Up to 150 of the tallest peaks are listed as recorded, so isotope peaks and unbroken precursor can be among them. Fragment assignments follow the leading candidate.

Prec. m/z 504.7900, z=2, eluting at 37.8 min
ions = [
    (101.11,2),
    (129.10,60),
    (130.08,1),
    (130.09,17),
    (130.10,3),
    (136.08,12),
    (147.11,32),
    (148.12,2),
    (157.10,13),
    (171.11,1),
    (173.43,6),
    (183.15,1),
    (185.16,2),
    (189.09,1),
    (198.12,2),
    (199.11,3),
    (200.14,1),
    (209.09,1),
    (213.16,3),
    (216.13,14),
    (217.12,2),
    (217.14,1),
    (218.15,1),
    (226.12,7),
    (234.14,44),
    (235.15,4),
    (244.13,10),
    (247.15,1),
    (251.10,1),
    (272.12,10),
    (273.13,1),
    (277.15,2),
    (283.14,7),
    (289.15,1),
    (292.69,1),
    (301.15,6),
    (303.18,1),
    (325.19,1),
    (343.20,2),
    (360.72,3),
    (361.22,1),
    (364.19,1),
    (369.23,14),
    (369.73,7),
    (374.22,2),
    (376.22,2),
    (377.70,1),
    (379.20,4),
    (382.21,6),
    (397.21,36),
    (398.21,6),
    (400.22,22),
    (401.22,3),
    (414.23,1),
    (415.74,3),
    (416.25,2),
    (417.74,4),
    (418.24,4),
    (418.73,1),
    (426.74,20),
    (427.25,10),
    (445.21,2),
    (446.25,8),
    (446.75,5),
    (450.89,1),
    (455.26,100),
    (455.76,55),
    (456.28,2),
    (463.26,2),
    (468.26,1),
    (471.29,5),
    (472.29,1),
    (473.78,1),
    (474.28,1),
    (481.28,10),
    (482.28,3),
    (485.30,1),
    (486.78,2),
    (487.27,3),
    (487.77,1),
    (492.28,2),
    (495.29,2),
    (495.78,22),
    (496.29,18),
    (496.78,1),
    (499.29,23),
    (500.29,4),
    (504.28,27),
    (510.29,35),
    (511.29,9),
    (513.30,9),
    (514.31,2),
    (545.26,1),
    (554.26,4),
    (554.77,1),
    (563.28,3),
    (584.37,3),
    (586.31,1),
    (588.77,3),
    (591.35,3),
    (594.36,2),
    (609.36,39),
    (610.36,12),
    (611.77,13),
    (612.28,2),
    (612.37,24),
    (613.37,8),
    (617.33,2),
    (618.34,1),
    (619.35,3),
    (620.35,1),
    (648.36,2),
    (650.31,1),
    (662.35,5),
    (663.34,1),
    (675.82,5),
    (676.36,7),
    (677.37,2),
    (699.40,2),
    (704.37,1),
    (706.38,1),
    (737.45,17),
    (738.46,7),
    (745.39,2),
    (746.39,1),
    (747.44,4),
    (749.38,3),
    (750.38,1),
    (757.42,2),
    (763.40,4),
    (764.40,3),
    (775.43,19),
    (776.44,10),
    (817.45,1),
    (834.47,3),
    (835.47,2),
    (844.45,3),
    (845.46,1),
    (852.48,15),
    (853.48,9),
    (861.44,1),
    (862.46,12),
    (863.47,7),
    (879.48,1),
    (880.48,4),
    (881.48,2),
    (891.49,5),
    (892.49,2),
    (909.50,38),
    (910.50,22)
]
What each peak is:
ion	m/z
y1 +K	147.11
y2 +S	234.14
y3 +Y	397.21
y4 +I	510.29
y5 +V	609.36
y6 +K	737.45
y6^2	369.23
y7 +D	852.48
y7^2	426.74
y8 +G	909.50
y8^2	455.26
b2 +VG	157.10
b3 +D	272.12
b4 +K	400.22
b5 +V	499.29
b6 +I	612.37
b7 +Y	775.43
b8 +S	862.46
y1-NH3	130.09
y2-H2O	216.13
y2-NH3	217.12
y3-H2O	379.20
y4-H2O	492.28
y5-H2O	591.35
y6-NH3^2	360.72
y7-H2O	834.47
y7-H2O^2	417.74
y8-H2O	891.49
y8-H2O^2	446.25
b4-H2O	382.21
b5-H2O	481.28
b6-H2O	594.36
b7-H2O	757.42
b8-H2O	844.45
a2	129.10
a3	244.13
a5	471.29
a6	584.37
a7	747.44
precursor-H2O^2	495.78
int VI-CO	185.16
int VI	213.16
int YS	251.10
int IY	277.15
int GDK	301.15
int DKV	343.20
int VIY	376.22
int DKVI	456.28
int VIYS	463.26
imm(K)	101.11
imm(Y)	136.08
a2+i	130.10
y1+i	148.12
y2-H2O+i	217.14
y2+i	235.15
b3+i	273.13
y6-NH3^2+i	361.22
y6^2+i	369.73
y3+i	398.21
b4+i	401.22
y7-H2O^2+i	418.24
y7^2+i	427.25
y8-H2O^2+i	446.75
y8^2+i	455.76
a5+i	472.29
b5-H2O+i	482.28
precursor-H2O^2+i	496.29
b5+i	500.29
y4+i	511.29
y5+i	610.36
b6+i	613.37
y6+i	738.46
b7+i	776.44
y7-H2O+i	835.47
b8-H2O+i	845.46
y7+i	853.48
b8+i	863.47
y8-H2O+i	892.49
y8+i	910.50
What it could be:
1) VGDKVIYSK	0.99
Modifications: none; Molecular formula: C46H77N11O14; Intensity explained: 83%; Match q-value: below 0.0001; Source protein: Co-chaperonin GroES (groS, C0CXM9); Location: 60-68; Protein's organism: [Clostridium] asparagiforme; Stretches of unproven order: none

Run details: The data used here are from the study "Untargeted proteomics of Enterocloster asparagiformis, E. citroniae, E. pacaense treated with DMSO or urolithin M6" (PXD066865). Experimental condition: material: cell lysate; treatment: vehicle (DMSO); time: 4 h. Proteolytic enzyme: trypsin. Spectra were acquired on Orbitrap Fusion.